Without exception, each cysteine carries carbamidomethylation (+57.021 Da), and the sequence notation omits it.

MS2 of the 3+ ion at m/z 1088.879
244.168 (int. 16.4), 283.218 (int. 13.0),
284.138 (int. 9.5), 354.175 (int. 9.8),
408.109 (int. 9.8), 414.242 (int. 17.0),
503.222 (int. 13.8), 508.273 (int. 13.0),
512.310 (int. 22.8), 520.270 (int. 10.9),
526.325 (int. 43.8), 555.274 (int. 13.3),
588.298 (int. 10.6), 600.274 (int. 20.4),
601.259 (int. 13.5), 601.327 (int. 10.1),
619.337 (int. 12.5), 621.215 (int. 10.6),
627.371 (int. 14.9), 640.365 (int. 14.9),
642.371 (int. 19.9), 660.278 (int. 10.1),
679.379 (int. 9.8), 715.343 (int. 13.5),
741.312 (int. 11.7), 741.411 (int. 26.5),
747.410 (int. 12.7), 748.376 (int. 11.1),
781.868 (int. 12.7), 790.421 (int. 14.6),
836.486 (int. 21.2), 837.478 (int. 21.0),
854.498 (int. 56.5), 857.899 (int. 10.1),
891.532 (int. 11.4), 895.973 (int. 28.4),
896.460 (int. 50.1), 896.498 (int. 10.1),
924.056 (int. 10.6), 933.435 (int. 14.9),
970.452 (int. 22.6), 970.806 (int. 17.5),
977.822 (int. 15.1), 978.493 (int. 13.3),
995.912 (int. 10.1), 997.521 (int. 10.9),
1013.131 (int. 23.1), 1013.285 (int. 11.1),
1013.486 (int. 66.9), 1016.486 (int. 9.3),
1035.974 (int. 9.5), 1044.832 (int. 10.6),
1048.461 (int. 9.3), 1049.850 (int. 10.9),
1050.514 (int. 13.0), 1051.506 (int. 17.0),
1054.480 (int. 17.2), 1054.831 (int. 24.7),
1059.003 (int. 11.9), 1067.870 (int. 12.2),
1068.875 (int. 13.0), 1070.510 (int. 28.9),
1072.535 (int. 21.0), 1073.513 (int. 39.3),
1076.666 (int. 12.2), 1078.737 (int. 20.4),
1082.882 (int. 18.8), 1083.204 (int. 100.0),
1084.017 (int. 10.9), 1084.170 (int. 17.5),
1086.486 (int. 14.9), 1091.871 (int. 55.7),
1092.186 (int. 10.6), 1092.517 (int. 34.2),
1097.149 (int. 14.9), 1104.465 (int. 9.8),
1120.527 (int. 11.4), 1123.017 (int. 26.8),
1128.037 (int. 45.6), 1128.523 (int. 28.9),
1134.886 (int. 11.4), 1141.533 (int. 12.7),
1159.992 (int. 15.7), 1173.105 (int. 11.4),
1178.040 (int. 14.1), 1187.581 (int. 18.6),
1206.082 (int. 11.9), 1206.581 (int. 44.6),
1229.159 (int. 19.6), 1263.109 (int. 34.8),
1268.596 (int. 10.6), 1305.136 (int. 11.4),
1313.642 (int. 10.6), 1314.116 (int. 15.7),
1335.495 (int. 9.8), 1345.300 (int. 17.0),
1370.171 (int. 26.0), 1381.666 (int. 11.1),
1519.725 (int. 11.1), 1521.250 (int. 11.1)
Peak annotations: 244.168 -> y2 +PK; 790.421 -> y14^2; 895.973 -> y16^2 +PN; 1070.510 -> y19^2 +M(ox)SD; 1128.037 -> y20^2 +D; 1206.082 -> y22^2 +GV; 1370.171 -> y25^2 +NTL; 1519.725 -> y28^2 +EGI; 526.325 -> b5; 640.365 -> b6 +N; 741.411 -> b7 +T; 854.498 -> b8 +L; 836.486 -> b8-18; 837.478 -> b8-17; 1082.882 -> prec-18^3; 1083.204 -> prec-17^3
Proposed peptide: LIEGINTLGVDM(ox)SDPNSQDDIVVSELHIPK
ID confidence: 0.90
Also possible: n/a
PTMs: oxidation on M12; Chemical formula: C140H230N36O51S; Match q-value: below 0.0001; Measured neutral mass: 3263.615 Da; Stretches of unproven order: E3-I5, G9-V10, M12-D14, P15-N16, S17-I28, P29-K30

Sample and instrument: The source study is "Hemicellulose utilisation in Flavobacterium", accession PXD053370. Organism of origin: Flavobacterium sp. F52. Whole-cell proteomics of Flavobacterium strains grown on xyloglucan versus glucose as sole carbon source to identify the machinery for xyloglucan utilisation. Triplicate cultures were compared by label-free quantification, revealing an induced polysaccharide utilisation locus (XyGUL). Experimental condition: strain: DSM2064 (UW101); material: whole cells; medium: minimal A medium with xyloglucan. The digestion used trypsin. For these measurements the instrument was Orbitrap Fusion.